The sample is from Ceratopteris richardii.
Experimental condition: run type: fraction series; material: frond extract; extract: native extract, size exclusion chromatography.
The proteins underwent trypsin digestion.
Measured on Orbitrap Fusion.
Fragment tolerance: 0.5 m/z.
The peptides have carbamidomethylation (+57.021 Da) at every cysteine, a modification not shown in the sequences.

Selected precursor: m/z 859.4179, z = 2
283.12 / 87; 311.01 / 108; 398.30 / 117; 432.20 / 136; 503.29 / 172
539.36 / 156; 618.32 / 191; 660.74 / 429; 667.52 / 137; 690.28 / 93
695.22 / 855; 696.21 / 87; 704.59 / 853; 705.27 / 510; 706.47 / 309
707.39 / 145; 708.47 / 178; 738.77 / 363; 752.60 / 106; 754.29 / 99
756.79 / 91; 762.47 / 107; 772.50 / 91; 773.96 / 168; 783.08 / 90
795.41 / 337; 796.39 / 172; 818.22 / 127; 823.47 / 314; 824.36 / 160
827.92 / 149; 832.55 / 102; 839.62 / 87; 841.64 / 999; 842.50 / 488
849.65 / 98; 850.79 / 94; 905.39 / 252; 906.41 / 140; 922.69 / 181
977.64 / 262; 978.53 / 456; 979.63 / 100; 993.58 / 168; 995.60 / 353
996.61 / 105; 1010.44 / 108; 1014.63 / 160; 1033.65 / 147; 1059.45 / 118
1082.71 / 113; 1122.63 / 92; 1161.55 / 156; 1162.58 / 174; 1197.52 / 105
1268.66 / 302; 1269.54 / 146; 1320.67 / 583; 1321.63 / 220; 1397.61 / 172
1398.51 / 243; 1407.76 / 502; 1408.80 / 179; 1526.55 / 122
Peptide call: YFSPTEAVDYGLIDK
Match probability: 95%
Error: -2.0 ppm; Matched intensity: 29%; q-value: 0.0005; Protein match: ATP-dependent Clp protease proteolytic subunit (KP509_04G043400, A0A8T2US70); Observed mass: 1716.821 Da; Order not shown by the fragments: Y1-F2, P4-T5, Y10-K15
Annotation: 283.12 a2; 398.30 b3; 660.74 y12++; 704.59 y13++; 708.47 y6; 823.47 y7; 824.36 y7 M+1; 922.69 y8; 993.58 y9; 1010.44 b9; 1122.63 y10; 1320.67 y12; 1321.63 y12 M+1; 1407.76 y13; 1408.80 y13 M+1